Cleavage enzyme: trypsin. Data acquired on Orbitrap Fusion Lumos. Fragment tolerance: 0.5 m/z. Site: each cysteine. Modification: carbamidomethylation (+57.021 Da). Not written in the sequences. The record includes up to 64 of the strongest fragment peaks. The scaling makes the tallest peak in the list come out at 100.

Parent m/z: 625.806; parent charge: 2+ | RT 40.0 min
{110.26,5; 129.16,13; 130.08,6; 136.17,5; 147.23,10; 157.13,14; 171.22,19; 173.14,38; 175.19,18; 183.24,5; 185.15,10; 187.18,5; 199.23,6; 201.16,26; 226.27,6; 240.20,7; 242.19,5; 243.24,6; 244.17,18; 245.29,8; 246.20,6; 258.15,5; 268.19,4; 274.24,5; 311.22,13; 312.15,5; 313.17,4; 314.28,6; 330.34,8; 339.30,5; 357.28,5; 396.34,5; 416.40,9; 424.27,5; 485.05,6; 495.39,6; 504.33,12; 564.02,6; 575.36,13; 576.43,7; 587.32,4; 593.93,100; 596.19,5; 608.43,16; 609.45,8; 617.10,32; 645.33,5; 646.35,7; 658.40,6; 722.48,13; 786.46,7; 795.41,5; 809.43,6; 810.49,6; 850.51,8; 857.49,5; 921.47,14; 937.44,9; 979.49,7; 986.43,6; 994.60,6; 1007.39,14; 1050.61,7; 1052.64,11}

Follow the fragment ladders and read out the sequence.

From precursor m/z 625.806 and charge 2+, the neutral mass comes to 1249.597 Da.

y series | from C-terminus | start H2O + H+ (19.018):
y1 175.19: +156.17 = R
y2 274.24: +99.05 = V
y4 504.33: +230.09 = a gap that fits D + D, or E + T, or M + V (order open)
y5 575.36: +71.03 = A
y6 722.48: +147.12 = perhaps F, or M(+15.99)
y7 850.51: +128.03 = K/Q
y8 921.47: +70.96 = A
y9 1050.61: +129.14 = E
The whole peptide (MH+) lies 199.99 above the last y ion, matching a gap that fits A + E, or L/I + S, or T + V (order open)

b series read N-terminus first; origin at a proton (1.007):
b2 201.16: +200.15 = a gap that fits A + E, or L/I + S, or T + V (order open)
b3 330.34: +129.18 = E

From these steps alone: [gap 200.15]EA(K/Q)[gap 147.12]A[gap 230.09]VR.

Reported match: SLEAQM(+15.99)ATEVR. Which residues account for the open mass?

The gap of 200.15 is SL, calculated 200.116.
The gap of 147.12 is M(+15.99), calculated 147.035.
The gap of 230.09 is TE, calculated 230.090.
Its calculated mass is 1249.597 Da, and the precursor gives 1249.597.

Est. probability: 0.99
Fragment annotation:
a2	173.14
p-18^2+	617.10
b2	201.16
y1	175.19
y1-18	157.13
y8	921.47
y5	575.36
y6	722.48
y4	504.33
y7	850.51
b3	330.34
y9	1050.61
b6-18	658.40
y2	274.24
b2-18	183.24